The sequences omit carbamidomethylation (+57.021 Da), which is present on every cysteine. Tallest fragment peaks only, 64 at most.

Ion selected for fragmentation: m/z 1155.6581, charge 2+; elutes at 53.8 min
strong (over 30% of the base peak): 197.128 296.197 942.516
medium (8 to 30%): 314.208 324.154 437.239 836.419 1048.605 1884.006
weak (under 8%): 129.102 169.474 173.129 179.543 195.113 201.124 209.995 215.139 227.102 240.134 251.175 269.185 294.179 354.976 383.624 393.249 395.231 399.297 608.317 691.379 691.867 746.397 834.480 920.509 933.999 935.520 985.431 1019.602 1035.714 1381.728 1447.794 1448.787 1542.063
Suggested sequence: LTVLPPELGNLDLTGQKQVFK (high)
Modifications: none
Theoretical neutral mass: 2309.2995 Da
Precursor mass error: +0.9 ppm
Bond coverage: 9 of 20
Fragment matches: y17^2+ = 942.516, b3-H2O = 296.197, b2-H2O = 197.128, y9 = 1048.605, y17 = 1884.006, internal-LPPE = 437.239, internal-PPE = 324.154, b3 = 314.208, y13 iso1 = 1448.787, y17-NH3^2+ = 933.999, y13 = 1447.794, b2 = 215.139, y7 = 834.480, y8 = 935.520, y2 = 294.179, internal-PE = 227.102, y1-H2O = 129.102, internal-TV-CO = 173.129, internal-PP = 195.113, y3 = 393.249, internal-TV = 201.124

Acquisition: Biological source: Homo sapiens. Cleavage enzyme: trypsin. Fragmentation mode: HCD.